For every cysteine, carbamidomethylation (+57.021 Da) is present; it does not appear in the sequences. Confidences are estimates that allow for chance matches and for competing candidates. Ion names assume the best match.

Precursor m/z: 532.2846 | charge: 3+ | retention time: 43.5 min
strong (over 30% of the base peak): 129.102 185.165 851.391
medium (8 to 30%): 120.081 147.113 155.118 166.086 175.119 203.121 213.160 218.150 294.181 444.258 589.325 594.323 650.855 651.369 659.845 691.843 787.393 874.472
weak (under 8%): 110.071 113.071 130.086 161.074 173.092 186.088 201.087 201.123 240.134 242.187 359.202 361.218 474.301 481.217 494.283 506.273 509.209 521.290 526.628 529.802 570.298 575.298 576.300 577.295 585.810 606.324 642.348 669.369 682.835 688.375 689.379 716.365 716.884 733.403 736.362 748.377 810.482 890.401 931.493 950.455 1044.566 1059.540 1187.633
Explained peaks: 175.12 (y1 +R); 359.20 (y3 +SP); 874.47 (y8); 506.27 (y9(2+) +H); 570.30 (y11(2+) +GA); 691.84 (y14(2+) +GGE); 748.38 (y15(2+) +L); 213.16 (b2 +VL); 810.48 (y8-CH4SO); 659.85 (y14-CH4SO(2+)); 682.84 (y14-H2O(2+)); 185.17 (a2); 242.19 (a3); 110.07 (imm. H)
Ranked matches:
- VLGGEGAHGVM(ox)VLSPR [fairly confident]
Calculated mass: 1593.8297 Da
Backbone bonds with an ion: 7 of 15
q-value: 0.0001
Taxon: Ectocarpus siliculosus
Precursor neutral mass: 1593.832 Da
Order not shown by the fragments: G3-E5, G6-A7, G9-L13, S14-P15

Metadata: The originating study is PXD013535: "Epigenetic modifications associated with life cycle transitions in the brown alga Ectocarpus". Organism(s): Ectocarpus siliculosus. Sample conditions: strain: Ec32; material: histones from isolated nuclei; extract: acid-extracted histones, SDS-PAGE gel band, protease digest. The peptides result from digestion with trypsin. Tandem mass spectra were obtained on Q Exactive HF-X by means of HCD fragmentation.